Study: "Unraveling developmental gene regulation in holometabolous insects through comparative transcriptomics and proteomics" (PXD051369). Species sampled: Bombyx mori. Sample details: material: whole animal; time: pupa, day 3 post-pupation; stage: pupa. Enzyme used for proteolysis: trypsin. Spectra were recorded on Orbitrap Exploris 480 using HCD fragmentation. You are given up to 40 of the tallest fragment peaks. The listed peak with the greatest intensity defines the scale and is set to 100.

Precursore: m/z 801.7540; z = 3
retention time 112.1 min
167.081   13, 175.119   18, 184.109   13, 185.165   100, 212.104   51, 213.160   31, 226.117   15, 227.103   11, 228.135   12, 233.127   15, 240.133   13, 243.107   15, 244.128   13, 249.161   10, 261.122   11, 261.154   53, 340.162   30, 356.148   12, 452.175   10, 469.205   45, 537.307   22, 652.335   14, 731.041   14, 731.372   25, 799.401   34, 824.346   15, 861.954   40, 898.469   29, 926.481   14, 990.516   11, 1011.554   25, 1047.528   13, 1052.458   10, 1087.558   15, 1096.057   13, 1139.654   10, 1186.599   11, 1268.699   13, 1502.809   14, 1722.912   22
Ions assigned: 261.154 (y(2)); 537.307 (y(4)); 652.335 (y(5)); 799.401 (y(6)); 898.469 (y(7)); 1011.554 (y(8)); 1139.654 (y(9)); 1268.699 (y(10)); 1722.912 (y(14)); 861.954 (y(14)²⁺); 926.481 (y(15)²⁺); 990.516 (y(16)²⁺); 1047.528 (y(17)²⁺); 1096.057 (y(18)²⁺); 731.041 (y(18)³⁺); 213.160 (b(2)); 244.128 (y(2)-NH3); 1087.558 (y(18)-NH3²⁺); 185.165 (a(2)); 184.109 (PN-CO internal); 212.104 (PN internal); 227.103 (EP internal); 228.135 (IN internal); 340.162 (PNQ internal); 356.148 (EPE internal); 469.205 (PNQE internal); 731.372 (y(18)³⁺ iso1)
Best hit: LVPNQEPEEVEKLVFDYINK
Match probability: 99%
Modifications: none | Formula: C110H171N25O35 | Calculated monoisotopic mass: 2402.2369 Da | Protein match: Peptidase M20 dimerisation domain-containing protein (A0A8R2APB7) | Organism: Bombyx mori | Neutral mass: 2402.240 Da